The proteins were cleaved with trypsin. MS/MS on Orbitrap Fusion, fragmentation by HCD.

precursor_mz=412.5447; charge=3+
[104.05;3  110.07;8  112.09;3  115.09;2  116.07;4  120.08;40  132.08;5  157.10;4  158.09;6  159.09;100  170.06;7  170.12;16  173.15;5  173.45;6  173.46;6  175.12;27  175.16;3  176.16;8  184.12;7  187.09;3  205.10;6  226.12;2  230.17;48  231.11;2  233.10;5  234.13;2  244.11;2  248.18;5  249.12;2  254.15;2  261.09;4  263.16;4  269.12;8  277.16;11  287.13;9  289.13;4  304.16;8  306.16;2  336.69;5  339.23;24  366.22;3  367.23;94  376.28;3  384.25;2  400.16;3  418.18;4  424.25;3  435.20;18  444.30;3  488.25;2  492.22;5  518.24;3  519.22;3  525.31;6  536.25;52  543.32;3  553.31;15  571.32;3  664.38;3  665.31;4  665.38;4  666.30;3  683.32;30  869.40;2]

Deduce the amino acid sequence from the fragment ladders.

The precursor's neutral mass is 1234.612 Da, given m/z 412.5447 and charge 3+.

Stepping through the y ions from the C-terminus, beginning from water plus a proton (19.018):
y1 175.12: +156.10 = R
y2 304.16: +129.04 = E
y3 435.20: +131.04 = M
y4 536.25: +101.05 = T
y5 683.32: +147.07 = F
y6 869.40: +186.08 = W
The last y ion falls 366.22 short of MH+, which corresponds to H with the terminal +229.16

Reading from the N-terminal end, the b series starts at a proton (1.007):
b1 367.23: +366.22 = H with the terminal +229.16
b2 553.31: +186.08 = W

Peptide matched to the spectrum: (tmt)-HWFTMER, computed mass 1234.612 Da.

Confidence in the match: 0.99
Identified fragments: y1 = 175.12, y2 = 304.16, y3 = 435.20, y4 = 536.25, y5 = 683.32, y6 = 869.40, b1 = 367.23, b1^2 = 184.12, b2 = 553.31, b2^2 = 277.16, y1-17 = 158.09, y2-17 = 287.13, y3-17 = 418.18, y4-18 = 518.24, y4-17 = 519.22, y5-18 = 665.31, a1 = 339.23, a2 = 525.31, internal-TM-28 = 205.10, internal-FT-18 = 231.11, internal-TM = 233.10, internal-FT = 249.12, internal-ME = 261.09, immonium M = 104.05, immonium H = 110.07, immonium R-17 = 112.09, immonium F = 120.08, immonium W = 159.09, intact tag = 230.17